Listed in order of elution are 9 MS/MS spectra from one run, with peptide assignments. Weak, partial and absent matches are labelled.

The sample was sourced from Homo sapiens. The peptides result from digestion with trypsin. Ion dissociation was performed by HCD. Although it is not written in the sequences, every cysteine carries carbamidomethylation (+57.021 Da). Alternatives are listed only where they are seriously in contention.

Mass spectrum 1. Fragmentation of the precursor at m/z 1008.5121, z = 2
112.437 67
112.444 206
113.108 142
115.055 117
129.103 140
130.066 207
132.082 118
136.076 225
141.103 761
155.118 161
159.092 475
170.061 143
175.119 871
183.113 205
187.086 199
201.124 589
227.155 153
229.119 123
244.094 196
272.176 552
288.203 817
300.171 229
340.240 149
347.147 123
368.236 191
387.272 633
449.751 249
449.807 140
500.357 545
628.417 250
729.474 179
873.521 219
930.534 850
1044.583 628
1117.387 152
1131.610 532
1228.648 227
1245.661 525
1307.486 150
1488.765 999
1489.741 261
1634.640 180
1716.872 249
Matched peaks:
mz,ion
175.119,y1
288.203,y2
387.272,y3
500.357,y4
628.417,y5
729.474,y6
873.521,y8
930.534,y9
1044.583,y10
1131.610,y11
1245.661,y12
1488.765,y14
1716.872,y16
300.171,b2
1228.648,y12-NH3
272.176,a2
201.124,int. N[Deamidated]L-CO
229.119,int. N[Deamidated]L
244.094,int. NE
159.092,imm(W)
Peptide call: IWN[Deamidated]LNENSNGGSTQLVLR
Estimated confidence: medium, 80%
Alternatives: IWNLN[Deamidated]ENSNGGSTQLVLR - very low, 20%
Neutral mass: 2015.010 Da

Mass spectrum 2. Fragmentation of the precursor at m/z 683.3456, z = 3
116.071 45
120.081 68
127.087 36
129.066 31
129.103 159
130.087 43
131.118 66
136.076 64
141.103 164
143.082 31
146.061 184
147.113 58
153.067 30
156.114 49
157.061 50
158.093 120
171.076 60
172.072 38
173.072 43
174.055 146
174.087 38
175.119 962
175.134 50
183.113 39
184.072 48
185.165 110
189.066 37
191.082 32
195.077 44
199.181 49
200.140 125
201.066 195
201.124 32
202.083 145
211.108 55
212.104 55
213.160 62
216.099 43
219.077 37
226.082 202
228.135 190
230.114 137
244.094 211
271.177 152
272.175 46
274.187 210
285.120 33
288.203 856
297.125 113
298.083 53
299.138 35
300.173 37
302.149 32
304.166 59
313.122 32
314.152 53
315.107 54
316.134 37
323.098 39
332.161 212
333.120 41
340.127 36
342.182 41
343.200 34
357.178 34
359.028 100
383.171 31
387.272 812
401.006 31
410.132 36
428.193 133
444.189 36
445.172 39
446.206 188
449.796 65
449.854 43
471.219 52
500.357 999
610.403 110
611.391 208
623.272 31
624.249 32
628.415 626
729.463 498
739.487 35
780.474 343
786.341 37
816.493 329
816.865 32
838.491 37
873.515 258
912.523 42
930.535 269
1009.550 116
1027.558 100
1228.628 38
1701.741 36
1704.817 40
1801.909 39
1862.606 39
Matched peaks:
mz,ion
175.119,y1
288.203,y2
387.272,y3
500.357,y4
628.415,y5
729.463,y6
816.493,y7
873.515,y8
158.093,y1-NH3
271.177,y2-NH3
611.391,y5-NH3
129.103,a1
174.087,int. NS-CO
183.113,int. LS-H2O
184.072,int. NS-H2O
185.165,int. LV-CO
200.140,int. NL-CO
201.124,int. LS
202.083,int. NS
212.104,int. TQ-H2O
213.160,int. LV
216.099,int. EN-CO
226.082,int. EN-H2O
228.135,int. NL
230.114,int. TQ
244.094,int. EN
343.200,int. TQL
Peptide call: [Carbamyl]-IWNLSENSTSGSTQLVLR
Estimated confidence: fairly high, 90%
Modifications: carbamylation on the N-terminus; Chemical formula: C87H142N26O31; Calculated monoisotopic mass: 2047.0334 Da; Neutral mass: 2047.015 Da

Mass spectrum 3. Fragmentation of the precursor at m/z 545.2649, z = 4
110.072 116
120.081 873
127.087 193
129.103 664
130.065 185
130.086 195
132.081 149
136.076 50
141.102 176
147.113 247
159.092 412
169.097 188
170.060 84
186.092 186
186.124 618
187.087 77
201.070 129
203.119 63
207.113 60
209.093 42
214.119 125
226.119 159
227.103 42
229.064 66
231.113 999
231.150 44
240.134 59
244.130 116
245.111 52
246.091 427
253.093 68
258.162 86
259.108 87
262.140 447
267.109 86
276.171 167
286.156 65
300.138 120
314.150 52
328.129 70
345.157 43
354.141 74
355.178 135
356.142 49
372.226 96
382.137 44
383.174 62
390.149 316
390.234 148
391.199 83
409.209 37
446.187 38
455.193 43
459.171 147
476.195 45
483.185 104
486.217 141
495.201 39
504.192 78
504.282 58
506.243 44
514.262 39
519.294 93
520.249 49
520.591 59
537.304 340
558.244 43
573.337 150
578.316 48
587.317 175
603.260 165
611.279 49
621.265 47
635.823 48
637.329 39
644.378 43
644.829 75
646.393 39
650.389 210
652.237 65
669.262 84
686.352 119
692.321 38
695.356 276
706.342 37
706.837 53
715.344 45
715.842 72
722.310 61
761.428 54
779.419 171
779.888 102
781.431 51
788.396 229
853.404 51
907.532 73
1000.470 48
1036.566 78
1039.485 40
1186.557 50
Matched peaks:
mz,ion
147.113,y1
262.140,y2
390.234,y3
537.304,y4
650.389,y5
907.532,y7
1036.566,y8
587.317,y9++
644.829,y10++
695.356,y11++
788.396,y12++
259.108,b2
390.149,b3
504.192,b4
603.260,b5
129.103,y1-H2O
130.086,y1-NH3
244.130,y2-H2O
245.111,y2-NH3
372.226,y3-H2O
519.294,y4-H2O
578.316,y9-H2O++
635.823,y10-H2O++
686.352,y11-H2O++
779.888,y12-NH3++
231.113,a2
476.195,a4
186.124,int. NV-CO
214.119,int. NV
246.091,int. MN
253.093,int. DH
258.162,int. VW-CO
267.109,int. HE
276.171,int. FK
286.156,int. VW
345.157,int. MNV
354.141,int. TDH
382.137,int. DHE
391.199,int. FKD
483.185,int. TDHE
504.282,int. IFKD
110.072,imm(H)
120.081,imm(F)
159.092,imm(W)
Peptide call: [Gln->pyro-Glu]-QFMNVWTDHEKEIFKDK
Estimated confidence: high, 99%
Modifications: cyclisation to pyroglutamate on the N-terminus; Chemical formula: C100H144N24O29S; Calculated monoisotopic mass: 2177.0252 Da; Neutral mass: 2177.030 Da

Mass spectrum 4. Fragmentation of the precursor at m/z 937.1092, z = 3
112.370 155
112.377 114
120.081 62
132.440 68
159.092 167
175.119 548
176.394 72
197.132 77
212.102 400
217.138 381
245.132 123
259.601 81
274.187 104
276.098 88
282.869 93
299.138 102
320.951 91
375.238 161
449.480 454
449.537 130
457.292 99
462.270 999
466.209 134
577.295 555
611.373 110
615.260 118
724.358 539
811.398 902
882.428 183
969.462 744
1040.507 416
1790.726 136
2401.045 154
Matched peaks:
mz,ion
175.119,y1
274.187,y2
375.238,y3
462.270,y4
577.295,y5
724.358,y6
811.398,y7
882.428,y8
969.462,y9
1040.507,y10
212.102,int. NP
217.138,int. IM-CO
245.132,int. IM
299.138,int. SNP
120.081,imm(F)
159.092,imm(W)
Peptide call: WSPTGPATSNPNSN[Deamidated]IMLASASFDSTVR
Estimated confidence: low, 40%
Alternatives: WSPTGPATSN[Deamidated]PNSNIMLASASFDSTVR - very low, 25%; WSPTGPATSNPN[Deamidated]SNIMLASASFDSTVR - very low, 25%
Neutral mass: 2808.306 Da

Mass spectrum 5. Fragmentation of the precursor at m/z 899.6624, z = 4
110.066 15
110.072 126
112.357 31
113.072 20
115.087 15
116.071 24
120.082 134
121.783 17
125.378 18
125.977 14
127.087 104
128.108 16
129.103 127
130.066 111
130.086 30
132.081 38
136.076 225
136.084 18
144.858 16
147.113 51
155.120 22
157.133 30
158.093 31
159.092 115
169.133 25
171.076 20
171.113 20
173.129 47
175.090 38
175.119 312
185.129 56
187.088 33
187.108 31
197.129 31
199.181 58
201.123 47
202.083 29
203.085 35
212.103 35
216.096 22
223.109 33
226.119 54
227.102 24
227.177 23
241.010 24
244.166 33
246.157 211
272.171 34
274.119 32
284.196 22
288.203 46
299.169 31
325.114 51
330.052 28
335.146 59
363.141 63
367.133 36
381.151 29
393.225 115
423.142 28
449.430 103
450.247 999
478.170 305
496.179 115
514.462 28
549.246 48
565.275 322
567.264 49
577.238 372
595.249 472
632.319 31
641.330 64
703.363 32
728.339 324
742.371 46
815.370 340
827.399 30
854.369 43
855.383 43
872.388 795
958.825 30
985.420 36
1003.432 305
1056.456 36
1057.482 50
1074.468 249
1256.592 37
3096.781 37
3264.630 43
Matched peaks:
mz,ion
175.119,y1
246.157,y2
393.225,y3
450.247,y4
565.275,y5
728.339,y6
815.370,y7
872.388,y8
381.151,b4
496.179,b5
595.249,b6
158.093,y1-NH3
363.141,b4-H2O
478.170,b5-H2O
577.238,b6-H2O
216.096,a3
157.133,int. LA-CO
169.133,int. VP-CO
173.129,int. VT-CO
185.129,int. LA
197.129,int. VP
199.181,int. LL-CO
201.123,int. VT
202.083,int. SN
227.177,int. LL
641.330,int. PSNKDV
110.072,imm(H)
120.082,imm(F)
136.076,imm(Y)
159.092,imm(W)
Peptide call: EGGHDVPSNKDVTSLDWNTN[Deamidated]GTLLATGSYDGFAR
Estimated confidence: low, 60%
Alternatives: EGGHDVPSNKDVTSLDWN[Deamidated]TNGTLLATGSYDGFAR - very low, 15%; EGGHDVPSN[Deamidated]KDVTSLDWNTNGTLLATGSYDGFAR - very low, 10%
Neutral mass: 3594.620 Da

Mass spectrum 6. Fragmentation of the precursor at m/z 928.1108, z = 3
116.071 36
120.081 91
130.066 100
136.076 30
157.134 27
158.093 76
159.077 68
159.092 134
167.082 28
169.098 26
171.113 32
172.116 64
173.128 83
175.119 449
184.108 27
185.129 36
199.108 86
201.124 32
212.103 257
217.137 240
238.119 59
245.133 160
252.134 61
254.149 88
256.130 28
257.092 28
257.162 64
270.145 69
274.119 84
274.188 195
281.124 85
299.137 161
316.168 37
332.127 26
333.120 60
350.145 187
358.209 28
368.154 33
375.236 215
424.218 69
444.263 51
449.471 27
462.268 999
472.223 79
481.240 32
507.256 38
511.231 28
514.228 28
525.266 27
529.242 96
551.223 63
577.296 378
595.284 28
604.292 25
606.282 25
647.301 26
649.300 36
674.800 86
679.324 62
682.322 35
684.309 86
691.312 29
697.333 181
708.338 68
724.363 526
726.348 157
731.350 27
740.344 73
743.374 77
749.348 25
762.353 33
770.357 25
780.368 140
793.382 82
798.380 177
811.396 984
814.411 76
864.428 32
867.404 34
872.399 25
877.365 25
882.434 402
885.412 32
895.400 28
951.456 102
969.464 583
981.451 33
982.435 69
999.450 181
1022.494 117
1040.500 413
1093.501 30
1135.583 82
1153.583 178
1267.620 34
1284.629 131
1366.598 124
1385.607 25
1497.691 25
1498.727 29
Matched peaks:
mz,ion
175.119,y1
274.188,y2
375.236,y3
462.268,y4
577.296,y5
724.363,y6
811.396,y7
882.434,y8
969.464,y9
1040.500,y10
1153.583,y11
1284.629,y12
274.119,b2
472.223,b4
529.242,b5
697.333,b7
798.380,b8
885.412,b9
999.450,b10
1497.691,b15
158.093,y1-NH3
257.162,y2-NH3
358.209,y3-NH3
793.382,y7-H2O
864.428,y8-H2O
951.456,y9-H2O
1022.494,y10-H2O
1135.583,y11-H2O
511.231,b5-H2O
679.324,b7-H2O
780.368,b8-H2O
867.404,b9-H2O
981.451,b10-H2O
982.435,b10-NH3
1366.598,b14-H2O
157.134,int. LA-CO
159.077,int. TG
169.098,int. PA
171.113,int. PT-CO
173.128,int. SI-CO
184.108,int. NP-CO
185.129,int. LA
199.108,int. PT
201.124,int. SI
212.103,int. NP
217.137,int. IM-CO
238.119,int. PTG-H2O
245.133,int. IM
252.134,int. PAT-H2O
256.130,int. PTG
270.145,int. PAT
281.124,int. SNP-H2O
299.137,int. SNP
316.168,int. MLA
424.218,int. PTGPA
525.266,int. PTGPAT
120.081,imm(F)
159.092,imm(W)
Peptide call: WSPTGPATSNPNSSIMLASASFDSTVR with an M+1 precursor
Estimated confidence: fairly high, 90%
Modifications: none; Chemical formula: C119H185N33O42S; Calculated monoisotopic mass: 2780.3076 Da; Neutral mass: 2781.311 Da (M+1 peak)

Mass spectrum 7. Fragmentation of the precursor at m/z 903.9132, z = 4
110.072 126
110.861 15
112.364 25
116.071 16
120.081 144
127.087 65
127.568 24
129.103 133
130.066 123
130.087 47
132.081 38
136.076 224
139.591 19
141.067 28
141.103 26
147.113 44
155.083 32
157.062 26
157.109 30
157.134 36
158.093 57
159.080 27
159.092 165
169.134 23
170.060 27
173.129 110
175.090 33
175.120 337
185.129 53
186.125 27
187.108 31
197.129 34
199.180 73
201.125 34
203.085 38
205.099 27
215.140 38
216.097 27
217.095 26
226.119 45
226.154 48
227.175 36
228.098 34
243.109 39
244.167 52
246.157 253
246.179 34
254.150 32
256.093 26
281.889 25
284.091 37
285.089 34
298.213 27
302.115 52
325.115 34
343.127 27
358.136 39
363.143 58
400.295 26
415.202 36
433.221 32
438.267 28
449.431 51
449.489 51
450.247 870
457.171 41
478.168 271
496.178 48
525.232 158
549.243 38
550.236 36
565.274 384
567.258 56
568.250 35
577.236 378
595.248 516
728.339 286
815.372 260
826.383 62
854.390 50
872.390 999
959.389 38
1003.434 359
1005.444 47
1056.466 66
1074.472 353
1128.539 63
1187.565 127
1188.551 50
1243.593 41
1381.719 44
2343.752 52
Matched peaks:
mz,ion
175.120,y1
246.157,y2
450.247,y4
565.274,y5
728.339,y6
815.372,y7
872.390,y8
1003.434,y9
1074.472,y10
1187.565,y11
496.178,b5
595.248,b6
826.383,b16++
157.109,y1-H2O
158.093,y1-NH3
433.221,y4-NH3
854.390,y8-H2O
1056.466,y10-H2O
363.143,b4-H2O
478.168,b5-H2O
577.236,b6-H2O
216.097,a3
567.258,a6
157.134,int. LA-CO
169.134,int. VP-CO
173.129,int. VT-CO
175.090,int. AM-CO
185.129,int. LA
197.129,int. VP
199.180,int. LL-CO
201.125,int. VT
203.085,int. AM
205.099,int. GF
215.140,int. TL
227.175,int. LL
298.213,int. LLA
302.115,int. DW
415.202,int. LDW
110.072,imm(H)
120.081,imm(F)
136.076,imm(Y)
159.092,imm(W)
Peptide call: EGGHDVPSNKDVTSLDWNSDGTLLAMGSYDGFAR with an M+1 precursor
Estimated confidence: low, 60%
Alternatives: EGGHDVPSNKDVTSLDWN[Deamidated]SDGTLLAMGSYDGFAR - very low, 25%
Neutral mass: 3611.624 Da (M+1 peak)

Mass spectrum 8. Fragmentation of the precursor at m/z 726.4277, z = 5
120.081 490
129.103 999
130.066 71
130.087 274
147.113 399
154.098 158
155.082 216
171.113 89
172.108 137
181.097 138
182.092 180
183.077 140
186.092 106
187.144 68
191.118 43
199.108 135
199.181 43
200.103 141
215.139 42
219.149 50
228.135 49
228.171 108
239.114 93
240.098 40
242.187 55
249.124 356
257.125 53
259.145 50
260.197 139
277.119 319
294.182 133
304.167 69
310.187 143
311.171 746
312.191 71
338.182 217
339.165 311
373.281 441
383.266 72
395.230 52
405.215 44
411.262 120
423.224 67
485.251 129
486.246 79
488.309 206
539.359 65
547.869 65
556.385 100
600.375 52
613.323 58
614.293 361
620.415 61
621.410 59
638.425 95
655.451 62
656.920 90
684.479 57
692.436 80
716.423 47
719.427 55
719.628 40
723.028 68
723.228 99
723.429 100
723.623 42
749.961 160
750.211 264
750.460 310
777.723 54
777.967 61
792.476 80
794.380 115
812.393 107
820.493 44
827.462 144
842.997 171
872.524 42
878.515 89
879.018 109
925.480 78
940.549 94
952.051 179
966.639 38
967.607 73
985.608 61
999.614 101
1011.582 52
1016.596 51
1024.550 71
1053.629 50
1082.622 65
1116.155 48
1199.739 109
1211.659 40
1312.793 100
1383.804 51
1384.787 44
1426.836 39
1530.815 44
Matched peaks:
mz,ion
147.113,y1
260.197,y2
373.281,y3
187.144,y3++
488.309,y4
716.423,y6
872.524,y7
985.608,y8
1199.739,y10
600.375,y10++
656.920,y11++
692.436,y12++
792.476,y14++
842.997,y15++
878.515,y16++
952.051,y17++
1116.155,y20++
999.614,y27+++
200.103,b2
257.125,b3
129.103,y1-H2O
130.087,y1-NH3
242.187,y2-H2O
967.607,y8-H2O
182.092,b2-H2O
183.077,b2-NH3
239.114,b3-H2O
240.098,b3-NH3
338.182,b4-H2O
339.165,b4-NH3
485.251,b5-H2O
614.293,b6-H2O
812.393,b8-H2O
925.480,b9-H2O
1024.550,b10-H2O
172.108,a2
723.028,precursor-NH3^5
171.113,int. PT-CO
181.097,int. PT-H2O
199.108,int. PT
215.139,int. TI
228.135,int. AGV
228.171,int. VK
249.124,int. FE-CO
277.119,int. FE
294.182,int. PTI-H2O
304.167,int. GVF
312.191,int. PTI
411.262,int. PTIV
539.359,int. PTIVK
638.425,int. PTIVKV
120.081,imm(F)
723.228,precursor-NH3^5 13C
723.429,precursor-NH3^5 13C2
723.623,precursor-NH3^5 13C3
879.018,y16++ 13C
Peptide call: QAGVFEPTIVKVKSLKFATEAAITILRIDDLIK
Estimated confidence: high, 99%
Modifications: none; Chemical formula: C168H283N41O47; Calculated monoisotopic mass: 3627.1015 Da; Neutral mass: 3627.102 Da

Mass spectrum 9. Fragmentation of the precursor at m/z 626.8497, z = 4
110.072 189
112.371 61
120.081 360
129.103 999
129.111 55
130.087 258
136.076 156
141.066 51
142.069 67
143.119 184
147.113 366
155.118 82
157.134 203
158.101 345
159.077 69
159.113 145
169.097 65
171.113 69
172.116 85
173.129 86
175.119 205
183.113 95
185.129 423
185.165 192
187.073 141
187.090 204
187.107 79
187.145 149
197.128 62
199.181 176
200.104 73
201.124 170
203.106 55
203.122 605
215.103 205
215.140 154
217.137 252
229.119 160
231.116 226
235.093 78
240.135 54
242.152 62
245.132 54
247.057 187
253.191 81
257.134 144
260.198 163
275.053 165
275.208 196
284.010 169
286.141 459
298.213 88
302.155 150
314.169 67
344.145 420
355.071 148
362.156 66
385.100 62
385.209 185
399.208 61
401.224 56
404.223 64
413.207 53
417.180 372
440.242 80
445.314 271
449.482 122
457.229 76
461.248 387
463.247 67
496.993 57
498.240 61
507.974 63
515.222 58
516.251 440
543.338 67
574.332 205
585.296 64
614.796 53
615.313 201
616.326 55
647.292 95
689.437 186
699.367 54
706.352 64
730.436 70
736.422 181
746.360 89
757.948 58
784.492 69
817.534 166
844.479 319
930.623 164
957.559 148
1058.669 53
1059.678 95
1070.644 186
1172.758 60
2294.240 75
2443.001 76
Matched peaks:
mz,ion
147.113,y1
275.208,y2
445.314,y4
689.437,y6
817.534,y7
930.623,y8
1058.669,y9
757.948,y13++
543.338,y14+++
231.116,b2
516.251,b5
615.313,b6
746.360,b7
129.103,y1-H2O
130.087,y1-NH3
498.240,b5-H2O
203.122,a2
286.141,int. VDA
302.155,int. AVM
314.169,int. VVD
344.145,int. LDD
362.156,int. VMM
385.209,int. VVDA
417.180,int. DAVM
457.229,int. LDDL
Peptide call: MVVDAVMMLDDLLQLKMIGIKK
Estimated confidence: high, 99%
Modifications: none; Chemical formula: C111H198N26O30S4; Calculated monoisotopic mass: 2503.3650 Da; Neutral mass: 2503.370 Da